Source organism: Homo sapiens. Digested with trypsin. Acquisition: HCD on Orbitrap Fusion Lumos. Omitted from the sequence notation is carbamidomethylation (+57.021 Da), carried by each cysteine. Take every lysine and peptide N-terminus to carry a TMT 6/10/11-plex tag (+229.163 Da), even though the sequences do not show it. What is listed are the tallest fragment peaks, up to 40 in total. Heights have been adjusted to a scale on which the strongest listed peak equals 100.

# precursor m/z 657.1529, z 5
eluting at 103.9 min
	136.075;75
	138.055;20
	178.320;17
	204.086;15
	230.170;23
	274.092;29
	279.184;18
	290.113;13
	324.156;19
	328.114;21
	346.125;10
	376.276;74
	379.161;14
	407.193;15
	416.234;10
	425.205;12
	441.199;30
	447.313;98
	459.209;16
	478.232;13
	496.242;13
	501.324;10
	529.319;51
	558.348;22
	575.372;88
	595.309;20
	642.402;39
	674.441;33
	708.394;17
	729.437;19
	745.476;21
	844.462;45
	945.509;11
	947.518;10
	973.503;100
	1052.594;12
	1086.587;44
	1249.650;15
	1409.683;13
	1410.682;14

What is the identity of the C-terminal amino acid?
It is lysine (K).

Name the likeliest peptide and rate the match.
EGILSDEIYCPPETAVLLGSYAVQAK
Confidence: 99%
Other candidates: n/a

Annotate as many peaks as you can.
* 136.075 = imm Y
* 230.170 = intact tag
* 324.156 = int PPE
* 376.276 = y1
* 379.161 = int GSYA
* 416.234 = b2
* 425.205 = int PPET
* 447.313 = y2
* 496.242 = int PPETA
* 501.324 = a3
* 529.319 = b3
* 558.348 = y3-NH3
* 575.372 = y3
* 595.309 = int PPETAV
* 642.402 = b4
* 674.441 = y4
* 729.437 = b5
* 745.476 = y5
* 844.462 = b6
* 945.509 = a7
* 973.503 = b7
* 1052.594 = y8
* 1086.587 = b8
* 1249.650 = b9
* 1409.683 = b10
* 1410.682 = b10 M+1

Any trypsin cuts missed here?
There are none.

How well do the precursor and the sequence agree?
Expected m/z 657.1534; deviation -0.8 ppm.